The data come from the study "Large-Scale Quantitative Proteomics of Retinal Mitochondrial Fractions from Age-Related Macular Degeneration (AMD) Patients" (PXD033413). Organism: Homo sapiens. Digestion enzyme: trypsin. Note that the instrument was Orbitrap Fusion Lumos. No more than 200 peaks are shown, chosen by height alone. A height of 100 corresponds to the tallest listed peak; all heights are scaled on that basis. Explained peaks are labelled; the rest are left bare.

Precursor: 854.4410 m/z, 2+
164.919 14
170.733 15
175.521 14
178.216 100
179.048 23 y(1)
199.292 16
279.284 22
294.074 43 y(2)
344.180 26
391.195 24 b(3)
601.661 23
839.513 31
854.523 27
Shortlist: {"NYLPAINGIVFLVDC[Carbamidomethyl]": "60%"}